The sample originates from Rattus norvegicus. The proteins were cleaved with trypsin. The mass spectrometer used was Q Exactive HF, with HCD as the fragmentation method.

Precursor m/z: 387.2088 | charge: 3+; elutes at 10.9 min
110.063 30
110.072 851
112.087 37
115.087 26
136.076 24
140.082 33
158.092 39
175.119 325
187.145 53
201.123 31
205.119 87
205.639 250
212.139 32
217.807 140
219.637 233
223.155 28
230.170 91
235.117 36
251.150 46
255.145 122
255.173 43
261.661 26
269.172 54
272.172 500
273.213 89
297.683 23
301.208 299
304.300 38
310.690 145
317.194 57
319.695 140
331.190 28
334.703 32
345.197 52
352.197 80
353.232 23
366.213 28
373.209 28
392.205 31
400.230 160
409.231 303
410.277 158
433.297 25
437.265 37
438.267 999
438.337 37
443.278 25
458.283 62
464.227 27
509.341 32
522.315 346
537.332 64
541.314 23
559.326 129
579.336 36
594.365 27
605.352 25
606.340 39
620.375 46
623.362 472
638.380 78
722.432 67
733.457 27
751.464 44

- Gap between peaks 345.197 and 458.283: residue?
  Delta = 113.086; match: leucine or isoleucine (L/I) (residue mass 113.084).

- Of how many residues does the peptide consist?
  It contains 8 residues.

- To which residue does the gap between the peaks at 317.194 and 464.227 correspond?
  For a gap of 147.033, the match is methionine (M) with oxidation, with residue mass 147.035.

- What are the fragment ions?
  175.12 is y1 +R, 317.19 is y3 +AA, 464.23 is y4 +M[Oxidation], 345.20 is b1 +[TMT6plex]-D, 458.28 is b2 +L, 559.33 is b3 +T, 158.09 is y1-NH3, 400.23 is y4-CH4SO, 541.31 is b3-H2O, 352.20 is LTH internal, 110.07 is H immonium, 112.09 is R-NH3 immonium, 230.17 is whole tag

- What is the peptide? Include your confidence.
  [TMT6plex]-DLTHM[Oxidation]AAR - 98%
Probably mixed in: [TMT6plex]-AHVTLHPR [z=3] - 272.17 is y2, 409.23 is y3, 438.27 is b2, 522.32 is y4, 537.33 is b3, 623.36 is y5, 638.38 is b4, 722.43 is y6, 751.46 is b5